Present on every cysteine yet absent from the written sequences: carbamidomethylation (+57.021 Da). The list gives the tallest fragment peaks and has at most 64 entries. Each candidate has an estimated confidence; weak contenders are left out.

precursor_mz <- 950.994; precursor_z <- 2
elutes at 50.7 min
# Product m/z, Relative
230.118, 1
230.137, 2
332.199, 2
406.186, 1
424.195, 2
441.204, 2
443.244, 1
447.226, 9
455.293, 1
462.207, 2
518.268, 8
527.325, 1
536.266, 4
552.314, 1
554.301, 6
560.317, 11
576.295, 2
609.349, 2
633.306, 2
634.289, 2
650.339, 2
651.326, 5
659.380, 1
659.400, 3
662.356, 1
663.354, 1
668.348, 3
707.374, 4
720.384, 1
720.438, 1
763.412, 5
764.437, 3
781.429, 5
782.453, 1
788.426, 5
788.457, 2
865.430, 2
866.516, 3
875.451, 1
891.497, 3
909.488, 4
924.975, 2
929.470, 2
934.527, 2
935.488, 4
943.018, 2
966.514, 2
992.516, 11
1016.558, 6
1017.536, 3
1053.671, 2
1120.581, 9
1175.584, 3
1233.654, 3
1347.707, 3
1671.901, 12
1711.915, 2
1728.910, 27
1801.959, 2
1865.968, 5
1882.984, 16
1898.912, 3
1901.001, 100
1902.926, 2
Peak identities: 332.199 y3+ +NAK | 447.226 y4+ +D | 560.317 y5+ +I | 659.380 y6+ +V | 788.426 y7+ +E | 935.488 y8+ +F | 992.516 y9+ +G | 1120.581 y10+ +Q | 1233.654 y11+ +L | 1347.707 y12+ +N | 1671.901 y15+ +PNL | 1728.910 y16+ +G | 230.118 b3+ +TAG | 554.301 b6+ +PNL | 668.348 b7+ +N | 781.429 b8+ +L | 909.488 b9+ +Q | 966.514 b10+ +G | 424.195 b5-NH3+ | 650.339 b7-H2O+ | 651.326 b7-NH3+ | 763.412 b8-H2O+ | 1901.001 prec+ | 462.207 int. QGFE
Shortlist: {"TAGPNLNLQGFEVIDNAK": "99%"}
Modified residues: none | Elemental formula: C83H133N23O28 | Calculated mass: 1899.9690 Da | Explained intensity: 69% | Cleavages seen: 12 of 17 | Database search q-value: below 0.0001 | Neutral mass: 1899.973 Da

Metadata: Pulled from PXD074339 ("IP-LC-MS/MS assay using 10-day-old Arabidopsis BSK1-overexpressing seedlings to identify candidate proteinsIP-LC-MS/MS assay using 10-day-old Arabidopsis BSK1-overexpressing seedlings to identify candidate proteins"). Sample from Arabidopsis thaliana. Experimental condition: material: seedlings; time: 10 days; extract: anti-GFP immunoprecipitation. Protein cleavage by trypsin. Acquisition: CID on timsTOF Pro.